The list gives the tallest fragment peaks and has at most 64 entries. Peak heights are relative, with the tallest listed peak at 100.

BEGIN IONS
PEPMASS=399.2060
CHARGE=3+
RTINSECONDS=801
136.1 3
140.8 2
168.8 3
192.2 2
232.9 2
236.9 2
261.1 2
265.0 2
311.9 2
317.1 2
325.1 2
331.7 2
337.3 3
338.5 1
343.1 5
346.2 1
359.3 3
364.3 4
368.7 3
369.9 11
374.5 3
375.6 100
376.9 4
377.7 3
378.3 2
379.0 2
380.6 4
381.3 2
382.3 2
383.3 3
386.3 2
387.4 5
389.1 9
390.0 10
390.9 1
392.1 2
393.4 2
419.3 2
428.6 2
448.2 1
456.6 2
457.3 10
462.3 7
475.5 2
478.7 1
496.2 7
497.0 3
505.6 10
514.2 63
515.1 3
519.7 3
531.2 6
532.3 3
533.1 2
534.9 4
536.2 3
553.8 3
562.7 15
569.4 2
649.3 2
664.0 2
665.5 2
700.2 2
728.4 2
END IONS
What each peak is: 375.6 [y10^3] | 514.2 [y9^2] | 562.7 [y10^2] | 369.9 [y10-H2O^3 or y10-NH3^3] | 505.6 [y9-H2O^2 or y9-NH3^2] | 457.3 [y8^2] | 496.2 [y4] | 359.3 [y3] | 497.0 [y4+i] | 265.0 [b3-H2O] | 728.4 [y6]
Suggested sequence: APNGQTMHIAR
Probability correct: 99%
PTMs: none | Molecular formula: C49H82N18O15S | Theoretical neutral mass: 1194.5928 Da | Taxon: Trichococcus patagoniensis | Precursor neutral mass: 1194.596 Da

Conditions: The sample analysed here came from Trichococcus patagoniensis. Recorded for this sample: strain: DSM 18806T; material: cells; treatment: growth at 30 °C; extract: French press lysate, in-gel tryptic digest; fraction: gel slice a. Protein digestion was performed with trypsin. Mass spectrometer LTQ Orbitrap, fragmentation CID. Fragment masses are of low resolution, good to about 0.5 m/z.